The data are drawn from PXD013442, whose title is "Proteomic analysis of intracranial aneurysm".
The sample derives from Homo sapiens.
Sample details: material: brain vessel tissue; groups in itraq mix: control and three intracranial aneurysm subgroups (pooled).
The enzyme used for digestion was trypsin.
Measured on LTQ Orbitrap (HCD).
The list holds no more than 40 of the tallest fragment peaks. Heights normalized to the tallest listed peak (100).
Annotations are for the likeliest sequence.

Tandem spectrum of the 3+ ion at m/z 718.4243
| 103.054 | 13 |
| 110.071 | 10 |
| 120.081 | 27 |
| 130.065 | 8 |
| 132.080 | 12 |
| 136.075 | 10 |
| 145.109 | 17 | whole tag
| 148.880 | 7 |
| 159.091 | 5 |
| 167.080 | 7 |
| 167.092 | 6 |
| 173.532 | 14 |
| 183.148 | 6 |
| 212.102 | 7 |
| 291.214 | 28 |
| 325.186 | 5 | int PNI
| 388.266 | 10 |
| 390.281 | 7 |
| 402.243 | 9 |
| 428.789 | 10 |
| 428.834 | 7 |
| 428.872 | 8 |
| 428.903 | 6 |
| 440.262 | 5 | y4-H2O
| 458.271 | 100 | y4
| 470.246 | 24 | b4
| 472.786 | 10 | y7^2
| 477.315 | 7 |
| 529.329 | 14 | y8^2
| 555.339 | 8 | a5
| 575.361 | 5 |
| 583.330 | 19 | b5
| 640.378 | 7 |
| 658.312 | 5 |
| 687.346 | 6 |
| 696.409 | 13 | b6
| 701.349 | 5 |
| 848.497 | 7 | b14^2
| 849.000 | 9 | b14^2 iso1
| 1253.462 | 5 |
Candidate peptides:
#1 [iTRAQ4plex]-GGPNIITLADIVK[iTRAQ4plex]DPVSR | very likely, 90%
Molecular formula: C90[13C]6H165N25[15N]2O28
Calculated mass: 2152.2459 Da
Backbone bonds with an ion: 6 of 17
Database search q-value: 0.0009
Observed mass: 2152.251 Da
Residues whose order the peaks leave open: G1-N4, T7-D10, V12-D14, P15-R18